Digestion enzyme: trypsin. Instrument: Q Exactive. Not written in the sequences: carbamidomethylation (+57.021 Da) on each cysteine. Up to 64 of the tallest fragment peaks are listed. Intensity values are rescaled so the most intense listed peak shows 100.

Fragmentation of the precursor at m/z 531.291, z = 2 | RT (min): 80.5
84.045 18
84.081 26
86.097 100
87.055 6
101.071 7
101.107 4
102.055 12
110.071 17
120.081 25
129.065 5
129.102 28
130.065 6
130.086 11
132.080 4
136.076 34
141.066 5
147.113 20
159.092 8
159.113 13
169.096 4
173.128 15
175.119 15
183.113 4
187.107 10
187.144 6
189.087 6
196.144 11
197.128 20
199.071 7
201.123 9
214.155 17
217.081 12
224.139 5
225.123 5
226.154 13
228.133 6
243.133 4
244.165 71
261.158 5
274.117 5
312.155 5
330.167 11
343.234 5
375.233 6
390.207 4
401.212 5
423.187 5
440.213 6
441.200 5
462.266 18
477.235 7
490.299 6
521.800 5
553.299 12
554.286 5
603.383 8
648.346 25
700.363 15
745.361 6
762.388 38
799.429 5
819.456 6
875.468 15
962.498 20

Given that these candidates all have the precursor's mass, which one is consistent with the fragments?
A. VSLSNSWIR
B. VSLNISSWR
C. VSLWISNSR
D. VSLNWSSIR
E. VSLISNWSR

Chosen: D (VSLNWSSIR).

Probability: 99%
Peak identities:
y1 175.12
y3 375.23
y4 462.27
y5 648.35
y6 762.39
y7 875.47
y8 962.50
b2 187.11
y6-NH3 745.36
b2-H2O 169.10
a2 159.11
immonium L/I 86.10
immonium N 87.06
immonium W 159.09